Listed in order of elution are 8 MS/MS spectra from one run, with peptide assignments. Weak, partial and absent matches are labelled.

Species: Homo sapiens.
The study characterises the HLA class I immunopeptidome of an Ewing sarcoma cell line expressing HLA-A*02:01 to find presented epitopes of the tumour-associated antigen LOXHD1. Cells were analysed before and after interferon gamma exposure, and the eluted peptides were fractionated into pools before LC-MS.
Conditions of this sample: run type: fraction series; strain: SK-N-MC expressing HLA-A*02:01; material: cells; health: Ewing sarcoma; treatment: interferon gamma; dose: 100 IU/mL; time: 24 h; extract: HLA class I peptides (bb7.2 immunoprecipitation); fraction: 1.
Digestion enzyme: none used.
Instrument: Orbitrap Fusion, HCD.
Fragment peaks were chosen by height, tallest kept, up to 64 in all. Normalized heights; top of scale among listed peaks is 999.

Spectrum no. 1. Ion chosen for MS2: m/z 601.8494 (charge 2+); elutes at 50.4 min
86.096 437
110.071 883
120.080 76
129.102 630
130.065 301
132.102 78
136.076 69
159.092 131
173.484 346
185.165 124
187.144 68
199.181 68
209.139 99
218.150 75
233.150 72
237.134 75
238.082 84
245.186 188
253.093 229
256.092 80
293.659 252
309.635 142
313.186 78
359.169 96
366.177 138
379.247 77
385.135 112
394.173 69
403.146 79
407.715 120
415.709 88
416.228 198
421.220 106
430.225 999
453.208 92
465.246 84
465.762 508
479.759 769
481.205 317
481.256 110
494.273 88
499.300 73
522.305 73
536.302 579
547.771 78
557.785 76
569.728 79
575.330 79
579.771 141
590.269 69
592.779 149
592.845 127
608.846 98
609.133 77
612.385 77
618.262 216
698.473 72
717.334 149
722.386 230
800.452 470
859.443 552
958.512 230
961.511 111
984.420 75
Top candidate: KLHDVEHVLI
P(correct): 99%
Close rivals: none
From protein: Prefoldin subunit 5 (PFDN5, Q99471)
Matched peaks:
86.096 437 imm. L/I
110.071 883 imm. H
120.080 76 ?
129.102 630 ?
130.065 301 ?
132.102 78 y1
136.076 69 ?
159.092 131 ?
173.484 346 ?
185.165 124 ?
187.144 68 ?
199.181 68 ?
209.139 99 HV-CO internal
218.150 75 ?
233.150 72 ?
237.134 75 HV internal
238.082 84 ?
245.186 188 y2
253.093 229 HD internal
256.092 80 ?
293.659 252 ?
309.635 142 ?
313.186 78 ?
359.169 96 ?
366.177 138 LHD internal
379.247 77 b3
385.135 112 ?
394.173 69 ?
403.146 79 ?
407.715 120 ?
415.709 88 ?
416.228 198 ?
421.220 106 b7-H2O(2+)
430.225 999 b7(2+)
453.208 92 ?
465.246 84 LHDV internal
465.762 508 ?
479.759 769 b8(2+)
481.205 317 HDVE internal
481.256 110 y8(2+)
494.273 88 b4
499.300 73 ?
522.305 73 ?
536.302 579 b9(2+)
547.771 78 ?
557.785 76 ?
569.728 79 ?
575.330 79 b5-H2O
579.771 141 ?
590.269 69 ?
592.779 149 ?
592.845 127 p-H2O(2+)
608.846 98 ?
609.133 77 ?
612.385 77 ?
618.262 216 ?
698.473 72 ?
717.334 149 ?
722.386 230 b6
800.452 470 ?
859.443 552 b7
958.512 230 b8
961.511 111 y8
984.420 75 ?

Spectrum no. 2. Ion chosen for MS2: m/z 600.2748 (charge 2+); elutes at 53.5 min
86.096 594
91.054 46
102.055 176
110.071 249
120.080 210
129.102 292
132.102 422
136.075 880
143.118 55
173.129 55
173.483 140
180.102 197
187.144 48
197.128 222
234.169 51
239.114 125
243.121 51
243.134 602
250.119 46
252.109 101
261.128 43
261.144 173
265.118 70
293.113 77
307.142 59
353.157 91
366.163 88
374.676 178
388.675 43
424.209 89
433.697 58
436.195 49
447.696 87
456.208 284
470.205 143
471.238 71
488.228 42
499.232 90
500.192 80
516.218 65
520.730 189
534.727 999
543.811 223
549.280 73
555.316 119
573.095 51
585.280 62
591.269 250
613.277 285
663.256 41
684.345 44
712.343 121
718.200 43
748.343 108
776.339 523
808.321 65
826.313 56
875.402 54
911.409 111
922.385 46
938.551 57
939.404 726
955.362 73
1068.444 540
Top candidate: LM[Oxidation]THNYYEL
P(correct): 99%
Close rivals: none
From protein: Nuclear pore complex protein Nup160 (NUP160, Q12769)
Matched peaks:
86.096 594 imm. L/I
91.054 46 ?
102.055 176 imm. E
110.071 249 imm. H
120.080 210 ?
129.102 292 ?
132.102 422 y1
136.075 880 imm. Y
143.118 55 ?
173.129 55 ?
173.483 140 ?
180.102 197 ?
187.144 48 ?
197.128 222 b2-CH4SO
234.169 51 ?
239.114 125 TH internal
243.121 51 ?
243.134 602 y2-H2O
250.119 46 b4(2+)
252.109 101 HN internal
261.128 43 b2
261.144 173 y2
265.118 70 YE-CO internal
293.113 77 YE internal
307.142 59 b5(2+)
353.157 91 THN internal
366.163 88 ?
374.676 178 ?
388.675 43 b6(2+)
424.209 89 y3
433.697 58 ?
436.195 49 ?
447.696 87 ?
456.208 284 ?
470.205 143 b7(2+)
471.238 71 a4
488.228 42 ?
499.232 90 b4
500.192 80 M[Oxidation]THN internal
516.218 65 THNY internal
520.730 189 ?
534.727 999 b8(2+)
543.811 223 ?
549.280 73 b5-CH4SO
555.316 119 ?
573.095 51 ?
585.280 62 a5
591.269 250 p-H2O(2+)
613.277 285 b5
663.256 41 ?
684.345 44 ?
712.343 121 b6-CH4SO
718.200 43 ?
748.343 108 a6
776.339 523 b6
808.321 65 ?
826.313 56 ?
875.402 54 b7-CH4SO
911.409 111 a7
922.385 46 b7-NH3
938.551 57 ?
939.404 726 b7
955.362 73 ?
1068.444 540 b8

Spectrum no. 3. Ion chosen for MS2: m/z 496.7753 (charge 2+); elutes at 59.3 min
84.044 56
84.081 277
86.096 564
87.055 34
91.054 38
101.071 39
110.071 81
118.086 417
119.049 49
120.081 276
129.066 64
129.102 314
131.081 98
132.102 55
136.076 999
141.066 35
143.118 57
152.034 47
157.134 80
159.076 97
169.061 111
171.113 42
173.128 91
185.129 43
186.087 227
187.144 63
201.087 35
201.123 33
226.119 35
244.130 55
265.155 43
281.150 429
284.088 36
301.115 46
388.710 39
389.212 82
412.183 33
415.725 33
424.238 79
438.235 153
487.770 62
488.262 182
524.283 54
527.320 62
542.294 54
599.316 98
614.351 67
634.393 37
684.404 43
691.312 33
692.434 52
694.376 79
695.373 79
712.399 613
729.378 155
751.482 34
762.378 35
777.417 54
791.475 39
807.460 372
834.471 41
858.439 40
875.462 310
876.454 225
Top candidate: GQDKLGIYV
P(correct): 99%
Close rivals: none
From protein: Afadin (AFDN, P55196)
Matched peaks:
84.044 56 imm. Q-NH3
84.081 277 imm. K-NH3
86.096 564 imm. L/I
87.055 34 ?
91.054 38 ?
101.071 39 imm. Q
110.071 81 ?
118.086 417 y1
119.049 49 ?
120.081 276 ?
129.066 64 ?
129.102 314 ?
131.081 98 ?
132.102 55 ?
136.076 999 imm. Y
141.066 35 ?
143.118 57 LG-CO internal
152.034 47 ?
157.134 80 ?
159.076 97 ?
169.061 111 b2-NH3
171.113 42 LG internal
173.128 91 ?
185.129 43 ?
186.087 227 b2
187.144 63 ?
201.087 35 ?
201.123 33 ?
226.119 35 ?
244.130 55 DK internal
265.155 43 ?
281.150 429 y2
284.088 36 b3-NH3
301.115 46 b3
388.710 39 ?
389.212 82 ?
412.183 33 b4-NH3
415.725 33 ?
424.238 79 ?
438.235 153 b8(2+)
487.770 62 p-H2O(2+)
488.262 182 p-NH3(2+)
524.283 54 b5-H2O
527.320 62 ?
542.294 54 b5
599.316 98 b6
614.351 67 ?
634.393 37 ?
684.404 43 a7
691.312 33 ?
692.434 52 y6
694.376 79 ?
695.373 79 b7-NH3
712.399 613 b7
729.378 155 ?
751.482 34 ?
762.378 35 ?
777.417 54 ?
791.475 39 ?
807.460 372 y7
834.471 41 ?
858.439 40 b8-NH3
875.462 310 b8
876.454 225 ?

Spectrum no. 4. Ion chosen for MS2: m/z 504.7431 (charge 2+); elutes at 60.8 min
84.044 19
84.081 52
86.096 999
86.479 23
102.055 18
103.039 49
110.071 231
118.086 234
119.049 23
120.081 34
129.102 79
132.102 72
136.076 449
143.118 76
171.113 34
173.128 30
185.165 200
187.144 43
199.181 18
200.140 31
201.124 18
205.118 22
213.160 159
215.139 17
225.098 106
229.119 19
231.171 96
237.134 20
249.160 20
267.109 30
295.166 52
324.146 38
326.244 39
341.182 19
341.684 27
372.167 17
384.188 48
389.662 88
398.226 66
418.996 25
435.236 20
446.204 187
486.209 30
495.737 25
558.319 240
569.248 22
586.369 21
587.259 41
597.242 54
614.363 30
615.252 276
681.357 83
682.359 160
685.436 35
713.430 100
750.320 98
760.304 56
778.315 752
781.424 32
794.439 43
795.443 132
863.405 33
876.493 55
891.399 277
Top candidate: HSFGGEYLV
P(correct): 99%
Close rivals: none
From protein: WD repeat-containing protein 76 (WDR76, Q9H967)
Matched peaks:
84.044 19 imm. E-H2O
84.081 52 ?
86.096 999 imm. L/I
86.479 23 ?
102.055 18 imm. E
103.039 49 ?
110.071 231 imm. H
118.086 234 y1
119.049 23 ?
120.081 34 imm. F
129.102 79 ?
132.102 72 ?
136.076 449 imm. Y
143.118 76 ?
171.113 34 ?
173.128 30 ?
185.165 200 ?
187.144 43 ?
199.181 18 ?
200.140 31 ?
201.124 18 ?
205.118 22 ?
213.160 159 y2-H2O
215.139 17 ?
225.098 106 b2
229.119 19 ?
231.171 96 y2
237.134 20 ?
249.160 20 ?
267.109 30 ?
295.166 52 ?
324.146 38 ?
326.244 39 ?
341.182 19 ?
341.684 27 ?
372.167 17 b3
384.188 48 ?
389.662 88 b7(2+)
398.226 66 ?
418.996 25 ?
435.236 20 ?
446.204 187 b8(2+)
486.209 30 b5
495.737 25 p-H2O(2+)
558.319 240 ?
569.248 22 ?
586.369 21 ?
587.259 41 a6
597.242 54 b6-H2O
614.363 30 ?
615.252 276 b6
681.357 83 ?
682.359 160 ?
685.436 35 ?
713.430 100 ?
750.320 98 a7
760.304 56 b7-H2O
778.315 752 b7
781.424 32 ?
794.439 43 ?
795.443 132 ?
863.405 33 a8
876.493 55 ?
891.399 277 b8

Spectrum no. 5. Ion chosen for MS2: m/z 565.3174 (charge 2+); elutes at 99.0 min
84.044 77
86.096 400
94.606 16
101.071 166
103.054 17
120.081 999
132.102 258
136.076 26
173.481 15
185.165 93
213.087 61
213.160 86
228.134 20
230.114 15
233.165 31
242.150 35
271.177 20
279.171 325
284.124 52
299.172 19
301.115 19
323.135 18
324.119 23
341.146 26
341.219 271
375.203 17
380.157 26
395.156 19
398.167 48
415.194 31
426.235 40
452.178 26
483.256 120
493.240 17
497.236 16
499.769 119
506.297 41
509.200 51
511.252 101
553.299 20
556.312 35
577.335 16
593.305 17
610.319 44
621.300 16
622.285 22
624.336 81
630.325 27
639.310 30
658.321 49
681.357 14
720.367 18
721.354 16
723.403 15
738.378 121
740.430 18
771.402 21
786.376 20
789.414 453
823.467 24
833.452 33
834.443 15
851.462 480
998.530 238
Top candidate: VLQPDAGGLFL
P(correct): 99%
Close rivals: none
From protein: Zinc finger protein 40 (HIVEP1, P15822)
Matched peaks:
84.044 77 imm. Q-NH3
86.096 400 imm. L/I
94.606 16 ?
101.071 166 imm. Q
103.054 17 ?
120.081 999 imm. F
132.102 258 y1
136.076 26 ?
173.481 15 ?
185.165 93 a2
213.087 61 PD internal
213.160 86 b2
228.134 20 GGL internal
230.114 15 ?
233.165 31 ?
242.150 35 LQ internal
271.177 20 ?
279.171 325 y2
284.124 52 PDA internal
299.172 19 AGGL internal
301.115 19 DAGG internal
323.135 18 ?
324.119 23 ?
341.146 26 QPD internal
341.219 271 b3
375.203 17 GGLF internal
380.157 26 ?
395.156 19 ?
398.167 48 PDAGG internal
415.194 31 ?
426.235 40 ?
452.178 26 ?
483.256 120 ?
493.240 17 ?
497.236 16 ?
499.769 119 ?
506.297 41 y5
509.200 51 ?
511.252 101 PDAGGL internal
553.299 20 b5
556.312 35 p-H2O(2+)
577.335 16 y6
593.305 17 ?
610.319 44 ?
621.300 16 ?
622.285 22 ?
624.336 81 b6
630.325 27 ?
639.310 30 ?
658.321 49 ?
681.357 14 b7
720.367 18 b8-H2O
721.354 16 b8-NH3
723.403 15 ?
738.378 121 b8
740.430 18 ?
771.402 21 y8-H2O
786.376 20 ?
789.414 453 y8
823.467 24 a9
833.452 33 b9-H2O
834.443 15 b9-NH3
851.462 480 b9
998.530 238 b10

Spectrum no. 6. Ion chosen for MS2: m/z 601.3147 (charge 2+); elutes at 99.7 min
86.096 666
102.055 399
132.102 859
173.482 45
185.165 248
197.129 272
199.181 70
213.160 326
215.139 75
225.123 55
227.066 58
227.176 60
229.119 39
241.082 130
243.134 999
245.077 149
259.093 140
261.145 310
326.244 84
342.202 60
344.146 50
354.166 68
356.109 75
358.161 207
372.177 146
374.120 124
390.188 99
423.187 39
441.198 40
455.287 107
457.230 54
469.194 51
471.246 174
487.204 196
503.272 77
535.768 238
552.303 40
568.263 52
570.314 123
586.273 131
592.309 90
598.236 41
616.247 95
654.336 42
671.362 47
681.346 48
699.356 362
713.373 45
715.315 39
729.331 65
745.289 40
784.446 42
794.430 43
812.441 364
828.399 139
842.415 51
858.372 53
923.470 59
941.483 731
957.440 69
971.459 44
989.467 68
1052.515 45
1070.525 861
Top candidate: VLIEDELEEL
P(correct): 99%
Close rivals: none
From protein: Nesprin-2 (SYNE2, Q8WXH0)
Matched peaks:
86.096 666 imm. L/I
102.055 399 imm. E
132.102 859 y1
173.482 45 ?
185.165 248 a2
197.129 272 ?
199.181 70 LI-CO internal
213.160 326 b2
215.139 75 ?
225.123 55 ?
227.066 58 ED-H2O internal
227.176 60 LI internal
229.119 39 ?
241.082 130 EE-H2O internal
243.134 999 y2-H2O
245.077 149 ED internal
259.093 140 EE internal
261.145 310 y2
326.244 84 b3
342.202 60 ?
344.146 50 ?
354.166 68 ?
356.109 75 EDE-H2O internal
358.161 207 IED internal
372.177 146 y3-H2O
374.120 124 EDE internal
390.188 99 y3
423.187 39 ?
441.198 40 ?
455.287 107 b4
457.230 54 ?
469.194 51 ?
471.246 174 LIED internal
487.204 196 IEDE internal
503.272 77 y4
535.768 238 ?
552.303 40 b5-H2O
568.263 52 ?
570.314 123 b5
586.273 131 ?
592.309 90 p-H2O(2+)
598.236 41 ?
616.247 95 ?
654.336 42 ?
671.362 47 a6
681.346 48 b6-H2O
699.356 362 b6
713.373 45 ?
715.315 39 ?
729.331 65 y6-H2O
745.289 40 ?
784.446 42 a7
794.430 43 b7-H2O
812.441 364 b7
828.399 139 ?
842.415 51 ?
858.372 53 y7-H2O
923.470 59 b8-H2O
941.483 731 b8
957.440 69 ?
971.459 44 y8-H2O
989.467 68 y8
1052.515 45 b9-H2O
1070.525 861 b9

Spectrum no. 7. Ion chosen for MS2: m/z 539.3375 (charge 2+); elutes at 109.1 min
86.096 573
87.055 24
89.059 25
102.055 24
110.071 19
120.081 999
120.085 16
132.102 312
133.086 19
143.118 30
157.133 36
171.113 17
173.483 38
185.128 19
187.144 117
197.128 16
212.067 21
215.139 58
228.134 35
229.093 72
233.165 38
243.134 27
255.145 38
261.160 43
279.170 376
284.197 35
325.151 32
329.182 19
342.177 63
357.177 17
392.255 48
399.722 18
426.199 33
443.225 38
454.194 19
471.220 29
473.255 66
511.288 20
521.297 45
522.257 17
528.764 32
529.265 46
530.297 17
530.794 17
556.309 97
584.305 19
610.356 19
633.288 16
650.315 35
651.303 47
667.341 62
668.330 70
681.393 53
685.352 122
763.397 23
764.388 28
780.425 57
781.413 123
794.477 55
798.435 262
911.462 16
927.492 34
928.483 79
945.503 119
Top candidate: GLILAELLHV
P(correct): 80%
Close rivals: none
Matched peaks:
86.096 573 imm. L/I
87.055 24 ?
89.059 25 ?
102.055 24 imm. E
110.071 19 imm. H
120.081 999 ?
120.085 16 ?
132.102 312 ?
133.086 19 ?
143.118 30 a2
157.133 36 ?
171.113 17 b2
173.483 38 ?
185.128 19 ?
187.144 117 ?
197.128 16 ?
212.067 21 ?
215.139 58 ?
228.134 35 ?
229.093 72 ?
233.165 38 ?
243.134 27 ?
255.145 38 y2
261.160 43 ?
279.170 376 ?
284.197 35 b3
325.151 32 ?
329.182 19 ?
342.177 63 ?
357.177 17 ?
392.255 48 ?
399.722 18 ?
426.199 33 ?
443.225 38 ?
454.194 19 ?
471.220 29 ?
473.255 66 ?
511.288 20 ?
521.297 45 ?
522.257 17 ?
528.764 32 ?
529.265 46 ?
530.297 17 ?
530.794 17 ?
556.309 97 ?
584.305 19 ?
610.356 19 y5
633.288 16 ?
650.315 35 ?
651.303 47 ?
667.341 62 ?
668.330 70 ?
681.393 53 y6
685.352 122 ?
763.397 23 ?
764.388 28 ?
780.425 57 ?
781.413 123 ?
794.477 55 y7
798.435 262 ?
911.462 16 ?
927.492 34 ?
928.483 79 ?
945.503 119 ?
Apparently also in the isolation window: TLNNLEIFL (2+, m/z 538.80): y1 132.102, b2 215.139, y2 279.170, b3 329.182, y3 392.255, b4 443.225, y4 521.297, b5 556.309, b6 685.352, b7 798.435, b8 945.503

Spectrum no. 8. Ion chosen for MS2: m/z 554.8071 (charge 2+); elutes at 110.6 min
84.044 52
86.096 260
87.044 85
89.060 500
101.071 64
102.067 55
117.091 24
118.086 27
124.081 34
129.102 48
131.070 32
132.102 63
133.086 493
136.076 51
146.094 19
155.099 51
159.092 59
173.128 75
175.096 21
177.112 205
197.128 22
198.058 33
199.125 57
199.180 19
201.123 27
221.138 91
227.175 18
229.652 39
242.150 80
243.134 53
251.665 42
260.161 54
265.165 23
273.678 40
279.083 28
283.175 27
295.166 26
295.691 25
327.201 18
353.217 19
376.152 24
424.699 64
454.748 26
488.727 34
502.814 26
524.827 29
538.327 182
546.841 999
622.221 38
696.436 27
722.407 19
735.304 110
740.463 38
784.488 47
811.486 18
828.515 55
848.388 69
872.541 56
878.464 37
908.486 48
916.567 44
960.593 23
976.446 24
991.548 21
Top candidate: SLWDALKYL
P(correct): 90%
Close rivals: none
From protein: Beta-galactosidase-1-like protein 2 (GLB1L2, Q8IW92)
Matched peaks:
84.044 52 ?
86.096 260 imm. L/I
87.044 85 ?
89.060 500 ?
101.071 64 ?
102.067 55 ?
117.091 24 ?
118.086 27 ?
124.081 34 ?
129.102 48 ?
131.070 32 ?
132.102 63 y1
133.086 493 ?
136.076 51 imm. Y
146.094 19 ?
155.099 51 ?
159.092 59 imm. W
173.128 75 a2
175.096 21 ?
177.112 205 ?
197.128 22 ?
198.058 33 ?
199.125 57 ?
199.180 19 ?
201.123 27 b2
221.138 91 ?
227.175 18 ?
229.652 39 ?
242.150 80 ?
243.134 53 ?
251.665 42 ?
260.161 54 y4-NH3(2+)
265.165 23 ?
273.678 40 ?
279.083 28 ?
283.175 27 ?
295.166 26 y2
295.691 25 ?
327.201 18 ?
353.217 19 ?
376.152 24 ?
424.699 64 ?
454.748 26 y7(2+)
488.727 34 ?
502.814 26 ?
524.827 29 ?
538.327 182 ?
546.841 999 ?
622.221 38 ?
696.436 27 ?
722.407 19 y6
735.304 110 ?
740.463 38 ?
784.488 47 ?
811.486 18 ?
828.515 55 ?
848.388 69 ?
872.541 56 ?
878.464 37 ?
908.486 48 y7
916.567 44 ?
960.593 23 ?
976.446 24 ?
991.548 21 ?
Apparently also in the isolation window: M[Oxidation]MLDDLLQL (2+, m/z 554.28): b2 279.083, b5 622.221, b6 735.304, b7 848.388, b8 976.446